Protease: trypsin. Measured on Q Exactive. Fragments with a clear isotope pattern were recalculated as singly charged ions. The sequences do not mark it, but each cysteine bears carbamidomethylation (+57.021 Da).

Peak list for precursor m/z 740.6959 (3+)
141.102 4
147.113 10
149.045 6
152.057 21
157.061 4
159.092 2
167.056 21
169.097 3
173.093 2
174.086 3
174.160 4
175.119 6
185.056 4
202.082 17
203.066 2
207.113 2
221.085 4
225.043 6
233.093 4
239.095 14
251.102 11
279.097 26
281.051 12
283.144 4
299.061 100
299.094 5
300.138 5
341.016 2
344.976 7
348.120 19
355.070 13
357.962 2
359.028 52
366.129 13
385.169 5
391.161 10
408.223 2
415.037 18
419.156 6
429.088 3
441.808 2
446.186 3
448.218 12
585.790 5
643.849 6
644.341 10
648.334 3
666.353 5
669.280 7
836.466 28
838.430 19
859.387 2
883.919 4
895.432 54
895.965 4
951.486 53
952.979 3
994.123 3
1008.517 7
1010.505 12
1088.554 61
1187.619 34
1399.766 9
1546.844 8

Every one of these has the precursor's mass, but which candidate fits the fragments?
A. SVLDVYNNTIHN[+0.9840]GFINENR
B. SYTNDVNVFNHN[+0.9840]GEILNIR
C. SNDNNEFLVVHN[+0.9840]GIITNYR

C fits best.

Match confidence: 99%
Fragment assignments: 174.09 -> a2+ | 175.12 -> y1+ | 185.06 -> b2-NH3+ | 202.08 -> b2+ | 299.09 -> b3-H2O+ | 391.16 -> int. NEF | 585.79 -> y10-NH3++ | 643.85 -> y11++ | 666.35 -> y5+ | 836.47 -> y7+ | 838.43 -> y14++ | 951.49 -> y8+ | 1088.55 -> y9+ | 1187.62 -> y10+ | 1399.77 -> y12+ | 1546.84 -> y13+